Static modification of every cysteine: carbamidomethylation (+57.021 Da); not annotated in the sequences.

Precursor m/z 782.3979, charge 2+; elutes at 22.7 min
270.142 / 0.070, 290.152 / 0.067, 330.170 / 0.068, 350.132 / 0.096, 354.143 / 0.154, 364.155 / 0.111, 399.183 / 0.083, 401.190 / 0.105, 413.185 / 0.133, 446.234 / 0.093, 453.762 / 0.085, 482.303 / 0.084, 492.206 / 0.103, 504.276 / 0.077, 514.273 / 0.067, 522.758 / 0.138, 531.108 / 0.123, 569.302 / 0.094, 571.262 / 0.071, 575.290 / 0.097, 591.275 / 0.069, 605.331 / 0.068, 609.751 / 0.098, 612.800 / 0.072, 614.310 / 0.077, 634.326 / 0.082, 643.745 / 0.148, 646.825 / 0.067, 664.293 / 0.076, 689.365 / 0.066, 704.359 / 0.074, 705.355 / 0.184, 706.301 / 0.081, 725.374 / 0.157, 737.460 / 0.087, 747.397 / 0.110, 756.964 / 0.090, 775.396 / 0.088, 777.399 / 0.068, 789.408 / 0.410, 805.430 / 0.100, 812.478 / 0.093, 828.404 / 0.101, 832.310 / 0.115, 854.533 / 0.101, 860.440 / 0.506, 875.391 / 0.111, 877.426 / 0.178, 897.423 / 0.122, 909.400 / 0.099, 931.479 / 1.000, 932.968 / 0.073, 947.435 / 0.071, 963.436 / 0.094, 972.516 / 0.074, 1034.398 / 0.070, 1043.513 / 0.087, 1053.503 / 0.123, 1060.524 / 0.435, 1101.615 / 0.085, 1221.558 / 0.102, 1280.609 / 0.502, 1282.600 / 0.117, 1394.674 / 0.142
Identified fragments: 446.234 [y4], 789.408 [y7 +TLE], 860.440 [y8 +A], 931.479 [y9 +A], 1060.524 [y10 +E], 1280.609 [y12 +GY], 504.276 [b5], 704.359 [b7 +EA], 775.396 [b8 +A], 747.397 [a8], 350.132 [GYE internal]
Match: GLLGYEAATLEDVGR
Match confidence: 0.90
Mods: none; Formula: C68H110N18O24; Precursor mass error: -8.2 ppm; Matched intensity: 39%; Cleavages seen: 6 of 14; Stretches of unproven order: G1-L3, G4-Y5, T9-E11, D12-R15

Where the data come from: Proteins were subjected to digestion with trypsin. MS used: timsTOF Pro.